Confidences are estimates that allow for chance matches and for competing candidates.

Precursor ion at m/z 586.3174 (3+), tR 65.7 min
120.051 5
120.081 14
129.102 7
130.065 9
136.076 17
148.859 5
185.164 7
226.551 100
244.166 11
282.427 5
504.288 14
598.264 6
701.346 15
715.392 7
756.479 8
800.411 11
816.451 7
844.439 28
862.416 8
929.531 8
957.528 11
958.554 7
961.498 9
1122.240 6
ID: ARIYPWGIVEVDNPK [90%]
Elemental formula: C82H125N21O22
Error: -0.2 ppm
Bonds covered: 5 of 14
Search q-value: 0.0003
Identified fragments: 244.166 [y2]; 701.346 [y6]; 800.411 [y7]; 504.288 [b4]; 844.439 [b7]; 957.528 [b8]; 129.102 [y1-H2O]; 816.451 [a7]; 929.531 [a8]; 136.076 [imm. Y]

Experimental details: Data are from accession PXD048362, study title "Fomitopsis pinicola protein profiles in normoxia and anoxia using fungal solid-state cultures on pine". Taxonomy: Fomitopsis pinicola. Protease for the digest: trypsin. The measurements were made on Orbitrap Exploris 480.